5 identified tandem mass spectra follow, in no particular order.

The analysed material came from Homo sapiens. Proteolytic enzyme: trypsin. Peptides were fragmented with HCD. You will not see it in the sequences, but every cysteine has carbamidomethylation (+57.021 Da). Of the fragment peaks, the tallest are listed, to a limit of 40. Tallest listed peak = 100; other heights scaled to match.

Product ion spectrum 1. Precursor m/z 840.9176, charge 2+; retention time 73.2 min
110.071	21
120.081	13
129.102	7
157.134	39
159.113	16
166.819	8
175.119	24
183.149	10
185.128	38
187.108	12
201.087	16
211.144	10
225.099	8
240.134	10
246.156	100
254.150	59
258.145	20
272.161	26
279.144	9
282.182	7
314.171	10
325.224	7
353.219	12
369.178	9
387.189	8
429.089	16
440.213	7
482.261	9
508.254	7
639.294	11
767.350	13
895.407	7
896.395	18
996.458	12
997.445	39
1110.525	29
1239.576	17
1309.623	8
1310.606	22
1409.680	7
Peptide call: ALSVAELTQ[Deamidated]QMFDAR
Estimated probability: 98%
Alternatives: n/a
Peak annotations:
- y1+, 175.119
- y2+, 246.156
- y4+, 508.254
- y5+, 639.294
- y6+, 767.350
- y7+, 896.395
- y8+, 997.445
- y9+, 1110.525
- y10+, 1239.576
- y11+, 1310.606
- y12+, 1409.680
- b2+, 185.128
- b3+, 272.161
- b3-H2O+, 254.150
- b4-H2O+, 353.219
- a2+, 157.134
- int(SV-CO), 159.113
- int(SV), 187.108
- int(AE), 201.087
- int(SVA-H2O), 240.134
- int(SVA), 258.145
- int(AEL), 314.171
- int(SVAE), 387.189
- F immonium, 120.081

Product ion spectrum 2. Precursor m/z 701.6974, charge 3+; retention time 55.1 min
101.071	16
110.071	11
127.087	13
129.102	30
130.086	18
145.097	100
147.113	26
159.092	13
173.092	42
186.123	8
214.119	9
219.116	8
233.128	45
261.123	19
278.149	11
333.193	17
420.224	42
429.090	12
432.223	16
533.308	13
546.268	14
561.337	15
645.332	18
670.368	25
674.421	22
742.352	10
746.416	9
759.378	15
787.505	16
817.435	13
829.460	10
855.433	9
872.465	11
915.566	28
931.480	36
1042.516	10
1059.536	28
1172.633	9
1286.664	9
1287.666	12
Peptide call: [Carbamyl]-TAPYKNVNIQNFHISWK
Estimated probability: 95%
Alternatives: n/a
Peak annotations:
- y1+, 147.113
- y2+, 333.193
- y3+, 420.224
- y4+, 533.308
- y5+, 670.368
- y8+, 1059.536
- y9+, 1172.633
- b11+, 1286.664
- y1-H2O+, 129.102
- y1-NH3+, 130.086
- y8-NH3+, 1042.516
- Q immonium, 101.071
- H immonium, 110.071
- W immonium, 159.092
- b11+ iso1, 1287.666

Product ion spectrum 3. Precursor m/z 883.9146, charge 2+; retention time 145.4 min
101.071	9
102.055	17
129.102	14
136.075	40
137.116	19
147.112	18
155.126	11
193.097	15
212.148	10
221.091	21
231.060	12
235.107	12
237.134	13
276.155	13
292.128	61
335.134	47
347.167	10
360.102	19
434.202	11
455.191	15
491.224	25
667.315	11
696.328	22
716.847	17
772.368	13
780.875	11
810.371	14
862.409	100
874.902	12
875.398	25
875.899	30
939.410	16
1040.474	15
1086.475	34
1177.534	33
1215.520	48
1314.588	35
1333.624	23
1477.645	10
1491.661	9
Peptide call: [Carbamyl]-YQVGVHYELTEEEK
Estimated probability: 99%
Alternatives: n/a
Peak annotations:
- y1+, 147.112
- y2+, 276.155
- y8+, 1040.474
- y9+, 1177.534
- y11+, 1333.624
- y11++, 667.315
- y12++, 716.847
- y13++, 780.875
- b2+, 335.134
- b3+, 434.202
- b4+, 491.224
- b12+, 1491.661
- y1-H2O+, 129.102
- y13-NH3++, 772.368
- p-H2O++, 874.902
- p-NH3++, 875.398
- Q immonium, 101.071
- E immonium, 102.055
- Y immonium, 136.075
- p-NH3++ iso1, 875.899

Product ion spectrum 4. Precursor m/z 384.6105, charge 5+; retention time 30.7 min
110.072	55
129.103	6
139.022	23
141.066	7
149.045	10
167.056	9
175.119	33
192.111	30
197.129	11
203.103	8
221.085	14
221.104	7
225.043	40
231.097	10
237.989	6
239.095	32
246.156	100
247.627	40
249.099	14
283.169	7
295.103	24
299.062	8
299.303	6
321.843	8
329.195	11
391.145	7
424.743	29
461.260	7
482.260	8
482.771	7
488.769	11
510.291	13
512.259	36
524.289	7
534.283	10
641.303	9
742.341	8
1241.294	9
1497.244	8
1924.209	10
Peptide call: QLVPRRDQALTEEHAR
Estimated probability: 90%
Alternatives: n/a
Peak annotations:
- y1+, 175.119
- y2+, 246.156
- y3++, 192.111
- y4+, 512.259
- y5+, 641.303
- y6+, 742.341
- y4-H2O++, 247.627
- b7-NH3++, 424.743
- b8-NH3++, 488.769
- b9-NH3++, 524.289
- int(VP), 197.129
- int(TE-CO), 203.103
- int(TE), 231.097
- H immonium, 110.072

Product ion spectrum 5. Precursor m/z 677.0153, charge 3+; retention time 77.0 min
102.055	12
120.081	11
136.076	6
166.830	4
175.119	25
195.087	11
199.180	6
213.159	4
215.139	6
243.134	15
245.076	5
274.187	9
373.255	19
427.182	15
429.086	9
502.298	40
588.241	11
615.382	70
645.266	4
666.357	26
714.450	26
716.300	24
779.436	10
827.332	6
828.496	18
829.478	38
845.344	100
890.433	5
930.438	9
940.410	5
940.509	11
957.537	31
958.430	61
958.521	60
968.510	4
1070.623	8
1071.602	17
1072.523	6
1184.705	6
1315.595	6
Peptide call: GHYTEGAELIEN[Deamidated]VLEVVR
Estimated probability: 99%
Alternatives: n/a
Peak annotations:
- y1+, 175.119
- y2+, 274.187
- y3+, 373.255
- y4+, 502.298
- y5+, 615.382
- y6+, 714.450
- y7+, 829.478
- y8+, 958.521
- y9+, 1071.602
- b2+, 195.087
- b5+, 588.241
- b6+, 645.266
- b7+, 716.300
- b8+, 845.344
- b9+, 958.430
- y8-H2O+, 940.509
- b8-H2O+, 827.332
- b9-H2O+, 940.410
- a9+, 930.438
- int(VL), 213.159
- int(EL-CO), 215.139
- int(EL), 243.134
- int(EN[Deamidated]), 245.076
- E immonium, 102.055
- Y immonium, 136.076